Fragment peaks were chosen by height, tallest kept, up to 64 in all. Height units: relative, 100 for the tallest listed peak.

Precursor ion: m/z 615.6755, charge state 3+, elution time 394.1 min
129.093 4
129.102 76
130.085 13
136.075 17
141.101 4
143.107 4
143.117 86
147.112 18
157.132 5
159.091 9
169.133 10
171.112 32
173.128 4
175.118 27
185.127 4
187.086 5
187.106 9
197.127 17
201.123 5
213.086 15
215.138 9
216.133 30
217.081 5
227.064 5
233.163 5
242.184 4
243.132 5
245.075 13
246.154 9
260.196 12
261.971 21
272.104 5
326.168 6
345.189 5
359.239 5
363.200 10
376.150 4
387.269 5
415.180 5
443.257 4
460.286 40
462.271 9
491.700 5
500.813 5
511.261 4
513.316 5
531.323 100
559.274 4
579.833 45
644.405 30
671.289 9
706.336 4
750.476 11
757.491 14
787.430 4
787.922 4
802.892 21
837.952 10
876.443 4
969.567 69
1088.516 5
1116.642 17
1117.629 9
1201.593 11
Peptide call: GLEDVSKFPDLIATLAR
Probability correct: 0.99
Modifications: none | Elemental formula: C83H137N21O26 | Precursor mass error: +0.2 ppm | Matched intensity: 64% | Bond coverage: 11 of 16 | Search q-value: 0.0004 | From protein: Dipeptidase (TRIADDRAFT_37552, B3RVF5) | Position in protein: 299-315 | Residues the ladder does not order: G1-L2, E3-D4, V5-K7, P9-D10
Fragment matches:
129.093 4 ?
129.102 76 ?
130.085 13 ?
136.075 17 ?
141.101 4 ?
143.107 4 ?
143.117 86 a2
147.112 18 ?
157.132 5 int IA-CO
159.091 9 ?
169.133 10 ?
171.112 32 b2
173.128 4 ?
175.118 27 y1
185.127 4 int IA
187.086 5 ?
187.106 9 int VS
197.127 17 int TL-H2O
201.123 5 ?
213.086 15 int PD
215.138 9 int TL
216.133 30 int SK
217.081 5 int ED-CO
227.064 5 int ED-H2O
233.163 5 ?
242.184 4 ?
243.132 5 int LE
245.075 13 int ED
246.154 9 y2
260.196 12 ?
261.971 21 ?
272.104 5 ?
326.168 6 int PDL
345.189 5 int SKF-H2O
359.239 5 y3
363.200 10 int SKF
376.150 4 ?
387.269 5 ?
415.180 5 b4
443.257 4 y4-NH3
460.286 40 y4
462.271 9 int VSKF
491.700 5 ?
500.813 5 ?
511.261 4 ?
513.316 5 y5-H2O
531.323 100 y5
559.274 4 ?
579.833 45 ?
644.405 30 y6
671.289 9 ?
706.336 4 ?
750.476 11 ?
757.491 14 y7
787.430 4 ?
787.922 4 ?
802.892 21 ?
837.952 10 y15++
876.443 4 b8
969.567 69 y9
1088.516 5 b10
1116.642 17 y10
1117.629 9 ?
1201.593 11 b11

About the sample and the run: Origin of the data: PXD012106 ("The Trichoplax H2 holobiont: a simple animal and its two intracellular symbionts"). The sample derives from Trichoplax sp. H2. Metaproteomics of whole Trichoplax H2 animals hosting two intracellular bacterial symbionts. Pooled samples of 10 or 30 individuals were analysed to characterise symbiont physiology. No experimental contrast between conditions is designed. The sample: material: whole animals. Protease: trypsin. MS2 spectra: HCD, acquired on Q Exactive.